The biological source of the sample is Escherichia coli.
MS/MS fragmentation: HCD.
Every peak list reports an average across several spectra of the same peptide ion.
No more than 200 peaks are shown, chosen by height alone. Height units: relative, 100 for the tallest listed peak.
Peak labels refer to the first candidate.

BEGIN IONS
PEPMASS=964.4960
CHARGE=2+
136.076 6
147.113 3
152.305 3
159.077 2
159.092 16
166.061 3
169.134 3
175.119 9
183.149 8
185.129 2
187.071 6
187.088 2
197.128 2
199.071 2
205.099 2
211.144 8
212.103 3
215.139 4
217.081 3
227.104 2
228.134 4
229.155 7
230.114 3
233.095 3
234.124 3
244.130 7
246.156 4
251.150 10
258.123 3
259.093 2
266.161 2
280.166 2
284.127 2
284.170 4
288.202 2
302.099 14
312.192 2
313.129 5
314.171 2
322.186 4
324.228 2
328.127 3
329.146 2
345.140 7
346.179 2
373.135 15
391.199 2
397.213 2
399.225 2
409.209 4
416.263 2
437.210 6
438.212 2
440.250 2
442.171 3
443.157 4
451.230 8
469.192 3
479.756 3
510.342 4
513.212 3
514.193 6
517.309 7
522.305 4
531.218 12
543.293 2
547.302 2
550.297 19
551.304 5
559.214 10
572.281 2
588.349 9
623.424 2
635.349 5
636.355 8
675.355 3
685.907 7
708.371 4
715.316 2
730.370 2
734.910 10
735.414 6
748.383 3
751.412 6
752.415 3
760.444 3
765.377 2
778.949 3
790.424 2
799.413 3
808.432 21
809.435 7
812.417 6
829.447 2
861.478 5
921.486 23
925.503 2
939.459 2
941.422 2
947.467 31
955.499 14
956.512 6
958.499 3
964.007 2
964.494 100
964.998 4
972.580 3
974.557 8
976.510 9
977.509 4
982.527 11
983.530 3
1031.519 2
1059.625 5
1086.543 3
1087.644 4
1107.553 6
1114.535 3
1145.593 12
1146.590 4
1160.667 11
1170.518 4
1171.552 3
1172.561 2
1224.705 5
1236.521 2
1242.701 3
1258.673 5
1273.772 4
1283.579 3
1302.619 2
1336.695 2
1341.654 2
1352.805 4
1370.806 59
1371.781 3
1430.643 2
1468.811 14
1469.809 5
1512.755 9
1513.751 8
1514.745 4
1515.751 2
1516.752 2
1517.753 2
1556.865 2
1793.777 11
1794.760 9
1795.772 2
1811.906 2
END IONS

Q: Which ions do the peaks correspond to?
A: {"175.119": "y1", "288.202": "y2", "416.263": "y3", "547.302": "y4", "675.355": "y5", "812.417": "y6", "925.503": "y7", "982.527": "y8", "1145.593": "y9", "1258.673": "y10", "1468.811": "y12", "734.910": "y12^2", "1512.755": "b13", "790.424": "y13-18^2", "313.129": "b3-18", "442.171": "b4-18", "955.499": "prec-18^2", "964.494": "prec^2", "324.228": "PLL internal", "136.076": "imm(Y)", "159.092": "imm(W)", "735.414": "y12^2+i", "964.998": "prec^2+i", "983.530": "y8+i", "1146.590": "y9+i", "1469.809": "y12+i", "1513.751": "b13+i", "1514.745": "b13+2i", "1515.751": "b13+3i"}

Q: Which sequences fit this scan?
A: GSWEPLLYGLHQMQLR
P(correct): 99%

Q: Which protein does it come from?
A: Phosphate regulon sensor protein PhoR (phoR, P08400), residues 70 to 85.

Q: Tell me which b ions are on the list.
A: b13.

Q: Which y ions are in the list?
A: y1, y2, y3, y4, y5, y6, y7, y8, y9, y10 and y12.

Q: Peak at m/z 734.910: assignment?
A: Ion: y12^2. m/z: 734.910. Corresponds to the last 12 residues (PLLYGLHQMQLR), charge 2+.